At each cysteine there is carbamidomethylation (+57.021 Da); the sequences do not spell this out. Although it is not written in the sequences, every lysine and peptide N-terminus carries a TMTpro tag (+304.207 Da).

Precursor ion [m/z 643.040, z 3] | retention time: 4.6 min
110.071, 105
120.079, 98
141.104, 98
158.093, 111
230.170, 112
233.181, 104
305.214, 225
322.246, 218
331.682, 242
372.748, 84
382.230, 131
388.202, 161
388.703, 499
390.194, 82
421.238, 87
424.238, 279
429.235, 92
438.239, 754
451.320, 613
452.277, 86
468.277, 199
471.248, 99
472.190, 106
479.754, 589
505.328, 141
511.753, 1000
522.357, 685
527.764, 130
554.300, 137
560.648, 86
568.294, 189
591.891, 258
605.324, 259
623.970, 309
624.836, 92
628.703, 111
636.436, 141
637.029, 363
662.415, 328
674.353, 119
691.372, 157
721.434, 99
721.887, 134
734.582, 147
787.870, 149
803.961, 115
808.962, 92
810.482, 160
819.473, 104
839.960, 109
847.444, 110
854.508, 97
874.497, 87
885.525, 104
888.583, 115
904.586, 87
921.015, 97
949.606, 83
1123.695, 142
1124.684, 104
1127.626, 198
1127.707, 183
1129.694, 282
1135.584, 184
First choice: YHGNVM(ox)LLRAK at M+1 [0.90]
Mods: oxidation on M6 | Elemental formula: C74[13C]14H146N20[15N]4O21S | Monoisotopic mass: 1925.1166 Da | Backbone bonds with an ion: 9 of 10 | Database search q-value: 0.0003 | From protein: Fatty acid synthase (FASN, P49327) | Taxon: Homo sapiens | Order not shown by the fragments: H2-G3
Ions assigned: imm. H at 110.071 | tag ion at 305.214 | b3^2+ at 331.682 | b4^2+ at 388.703 | b5-18^2+ at 429.235 | b5^2+ at 438.239 | y1 at 451.320 | b1 at 468.277 | y2-17 at 505.328 | b6^2+ at 511.753 | y2 at 522.357 | b7^2+ at 568.294 | b8^2+ at 624.836 | prec-17^3+ at 637.029 | b7 at 1135.584

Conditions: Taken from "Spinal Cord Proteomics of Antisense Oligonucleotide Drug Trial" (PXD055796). The sample comes from Homo sapiens. Experimental condition: run type: fraction series; material: spinal cord tissue; extract: high-pH reversed-phase peptide fraction; fraction: 24. The proteins underwent trypsin digestion. Which instrument and fragmentation? Orbitrap Astral and HCD.